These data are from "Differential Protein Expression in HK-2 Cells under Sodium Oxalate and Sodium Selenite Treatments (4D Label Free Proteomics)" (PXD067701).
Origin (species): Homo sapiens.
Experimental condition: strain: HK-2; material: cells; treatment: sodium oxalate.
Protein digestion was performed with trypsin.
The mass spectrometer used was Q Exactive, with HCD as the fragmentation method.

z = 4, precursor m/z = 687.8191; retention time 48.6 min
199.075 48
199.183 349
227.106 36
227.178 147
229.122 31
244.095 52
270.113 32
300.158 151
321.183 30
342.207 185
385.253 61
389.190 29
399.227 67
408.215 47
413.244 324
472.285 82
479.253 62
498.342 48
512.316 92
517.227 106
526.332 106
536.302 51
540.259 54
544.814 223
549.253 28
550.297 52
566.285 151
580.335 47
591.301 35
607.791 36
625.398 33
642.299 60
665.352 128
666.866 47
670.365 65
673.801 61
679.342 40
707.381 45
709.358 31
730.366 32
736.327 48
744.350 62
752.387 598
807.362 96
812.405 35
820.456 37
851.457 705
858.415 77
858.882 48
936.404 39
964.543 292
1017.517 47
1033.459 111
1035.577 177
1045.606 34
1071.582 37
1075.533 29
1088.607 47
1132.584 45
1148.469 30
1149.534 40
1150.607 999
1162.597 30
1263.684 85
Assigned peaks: y8++ at 517.227 | b5-H2O at 549.253 | b11++ at 607.791 | y5 at 736.327 | b13++ at 744.350 | y6 at 807.362 | b15++ at 858.415 | y7 at 936.404 | y8 at 1033.459
Potential peptides:
1. NDLSHPIHADNC(cam)LLDPEANEC(cam)WK: tentative